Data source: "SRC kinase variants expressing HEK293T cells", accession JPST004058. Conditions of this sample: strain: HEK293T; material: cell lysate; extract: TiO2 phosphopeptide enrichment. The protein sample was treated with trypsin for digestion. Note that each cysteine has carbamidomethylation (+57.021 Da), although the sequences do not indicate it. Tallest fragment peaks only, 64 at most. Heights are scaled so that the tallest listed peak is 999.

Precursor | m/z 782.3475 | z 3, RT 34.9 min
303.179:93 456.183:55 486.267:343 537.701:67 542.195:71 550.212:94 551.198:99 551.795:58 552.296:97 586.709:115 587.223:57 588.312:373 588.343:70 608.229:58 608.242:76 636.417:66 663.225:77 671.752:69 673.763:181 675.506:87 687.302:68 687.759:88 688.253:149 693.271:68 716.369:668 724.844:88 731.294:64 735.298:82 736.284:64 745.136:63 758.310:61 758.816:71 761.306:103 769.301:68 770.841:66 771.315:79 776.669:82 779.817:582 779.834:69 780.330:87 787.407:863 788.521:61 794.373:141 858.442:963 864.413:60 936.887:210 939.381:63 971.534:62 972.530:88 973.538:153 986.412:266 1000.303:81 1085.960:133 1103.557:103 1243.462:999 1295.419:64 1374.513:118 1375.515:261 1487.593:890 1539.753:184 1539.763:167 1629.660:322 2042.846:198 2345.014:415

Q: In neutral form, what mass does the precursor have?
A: Result 2344.021 Da; calc: (m/z − 1.00728) × 3.

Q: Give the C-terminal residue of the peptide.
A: R, arginine.

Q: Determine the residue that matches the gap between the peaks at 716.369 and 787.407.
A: Between the peaks lies a gap of 71.038, matching alanine (A), for which the residue mass is 71.037.

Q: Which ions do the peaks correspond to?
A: y2 +QR at 303.179 | y5 +DVA at 588.312 | y6 +Q at 716.369 | y7 +A at 787.407 | y8 +A at 858.442 | y9 +L at 971.534 | y9++ at 486.267 | y10++ +M at 551.795 | b7 at 761.306 | b9++ +PY[Phospho] at 551.198 | b10++ +A at 586.709 | b11 +A at 1243.462 | b12 +M at 1374.513 | b12++ at 687.759 | b13 +L at 1487.593 | b14++ +A at 779.817 | b15 +A at 1629.660 | b17++ +QD at 936.887 | b18++ +V at 986.412 | b19 +A at 2042.846 | b20++ +Q at 1085.960 | b9-H2O++ at 542.195 | b13-H2O++ at 735.298 | p-NH3+++ at 776.669 | p at 2345.014

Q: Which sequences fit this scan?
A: ADRDESSPY[Phospho]AAMLAAQDVAQR [99%]

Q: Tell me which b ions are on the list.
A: b7, b9, b10, b11, b12, b13, b14, b15, b17, b18, b19 and b20.

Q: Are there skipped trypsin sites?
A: Missed after R3; count 1.

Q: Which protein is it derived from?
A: Small ribosomal subunit protein uS11 (RPS14, P62263), residues 64 to 84.

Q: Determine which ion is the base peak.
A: The peak at m/z 1243.462 is the ion b11, which here means the first 11 residues (ADRDESSPYAA), charge 1+.